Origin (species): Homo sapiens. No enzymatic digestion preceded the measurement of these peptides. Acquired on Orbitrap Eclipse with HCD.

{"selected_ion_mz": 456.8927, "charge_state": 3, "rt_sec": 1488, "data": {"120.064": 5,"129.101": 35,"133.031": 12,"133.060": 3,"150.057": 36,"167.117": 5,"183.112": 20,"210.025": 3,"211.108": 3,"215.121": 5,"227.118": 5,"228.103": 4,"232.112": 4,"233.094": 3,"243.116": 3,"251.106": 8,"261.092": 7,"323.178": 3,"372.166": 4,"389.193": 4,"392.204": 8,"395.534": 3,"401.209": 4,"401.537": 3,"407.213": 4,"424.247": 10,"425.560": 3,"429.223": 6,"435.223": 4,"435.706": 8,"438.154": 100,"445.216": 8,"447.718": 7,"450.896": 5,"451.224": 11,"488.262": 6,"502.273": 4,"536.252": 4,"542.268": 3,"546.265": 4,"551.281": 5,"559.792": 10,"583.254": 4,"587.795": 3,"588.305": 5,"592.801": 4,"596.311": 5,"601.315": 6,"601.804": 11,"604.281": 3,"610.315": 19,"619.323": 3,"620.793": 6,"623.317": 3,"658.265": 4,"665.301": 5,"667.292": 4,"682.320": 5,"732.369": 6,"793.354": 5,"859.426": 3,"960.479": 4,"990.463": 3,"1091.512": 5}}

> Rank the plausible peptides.
KMEVKKC(+57.02)VDTM (prob. 99%)

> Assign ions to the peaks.
mz,ion
150.06,y1
610.32,b10++
451.22,precursor-NH3+++
601.80,b10-NH3++
559.79,b9++
251.11,y2
620.79,y10++
601.32,b10-H2O++
488.26,b4
551.28,b9-NH3++
450.90,precursor-H2O+++
1091.51,y9-H2O
372.17,b3-NH3
502.27,b8++
546.27,y9-H2O++
233.09,y2-H2O
243.12,b2-NH3

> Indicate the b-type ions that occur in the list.
b4, b8, b9 and b10.

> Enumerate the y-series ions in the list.
y1, y2 and y10.

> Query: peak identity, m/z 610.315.
The peak at m/z 610.315 is the ion b10++, which here means the first 10 residues (KMEVKKCVDT), charge 2+.